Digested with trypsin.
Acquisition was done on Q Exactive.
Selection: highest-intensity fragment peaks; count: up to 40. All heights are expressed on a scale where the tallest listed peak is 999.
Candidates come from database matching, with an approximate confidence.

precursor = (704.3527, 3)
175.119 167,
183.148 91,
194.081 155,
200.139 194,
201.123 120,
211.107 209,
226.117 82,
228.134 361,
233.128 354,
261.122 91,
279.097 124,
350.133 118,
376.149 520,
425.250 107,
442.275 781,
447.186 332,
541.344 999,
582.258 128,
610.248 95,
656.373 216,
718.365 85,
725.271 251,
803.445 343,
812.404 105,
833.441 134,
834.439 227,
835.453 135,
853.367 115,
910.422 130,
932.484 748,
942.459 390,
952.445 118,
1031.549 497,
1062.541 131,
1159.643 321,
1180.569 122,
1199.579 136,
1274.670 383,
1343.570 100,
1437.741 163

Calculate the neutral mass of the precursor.
2110.036 Da, found by subtracting 1.00728 from the m/z and multiplying the difference by 3.

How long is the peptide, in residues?
18 residues in total.

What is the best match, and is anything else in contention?
1. VQPYDAYDKVEFDVPIGR | 99%

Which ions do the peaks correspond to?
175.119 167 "y1",
183.148 91 "unassigned",
194.081 155 "unassigned",
200.139 194 "a2",
201.123 120 "unassigned",
211.107 209 "b2-NH3",
226.117 82 "internal-QP",
228.134 361 "b2",
233.128 354 "internal-PY-CO",
261.122 91 "internal-PY",
279.097 124 "internal-YD",
350.133 118 "internal-YDA",
376.149 520 "internal-PYD",
425.250 107 "y4-NH3",
442.275 781 "y4",
447.186 332 "internal-PYDA",
541.344 999 "y5",
582.258 128 "unassigned",
610.248 95 "internal-PYDAY",
656.373 216 "y6",
718.365 85 "unassigned",
725.271 251 "internal-PYDAYD",
803.445 343 "y7",
812.404 105 "y14++",
833.441 134 "unassigned",
834.439 227 "unassigned",
835.453 135 "unassigned",
853.367 115 "unassigned",
910.422 130 "unassigned",
932.484 748 "y8",
942.459 390 "y16++",
952.445 118 "unassigned",
1031.549 497 "y9",
1062.541 131 "unassigned",
1159.643 321 "y10",
1180.569 122 "unassigned",
1199.579 136 "unassigned",
1274.670 383 "y11",
1343.570 100 "unassigned",
1437.741 163 "y12"

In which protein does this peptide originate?
Complex I-49kD (MEDL_26464, A0A8S3RW55), residues 230 to 247; number of other genes with the same peptide: 1.